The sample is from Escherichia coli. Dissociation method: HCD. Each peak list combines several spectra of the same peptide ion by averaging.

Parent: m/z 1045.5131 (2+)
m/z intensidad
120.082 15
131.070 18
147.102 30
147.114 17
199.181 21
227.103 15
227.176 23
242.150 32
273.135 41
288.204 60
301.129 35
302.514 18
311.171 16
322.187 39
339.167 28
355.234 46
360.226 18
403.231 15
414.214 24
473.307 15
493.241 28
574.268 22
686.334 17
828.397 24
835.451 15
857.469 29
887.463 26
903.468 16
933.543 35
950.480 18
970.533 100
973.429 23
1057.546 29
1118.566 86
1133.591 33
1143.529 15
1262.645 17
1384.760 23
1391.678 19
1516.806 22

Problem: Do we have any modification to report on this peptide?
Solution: Yes, it bears acetylation on K5.

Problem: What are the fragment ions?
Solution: y2 +LR 288.204 | y3 +D 403.231 | y9 970.533 | y10 +Y 1133.591 | y11 +E 1262.645 | y12 +E 1391.678 | b2 +NW 301.129 | b3 +I 414.214 | b6 +DK[Acetyl]E 828.397 | a2 273.135

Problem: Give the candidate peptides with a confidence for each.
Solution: NWIDK[Acetyl]EEYPQSAAIDLR
Est. probability: 99%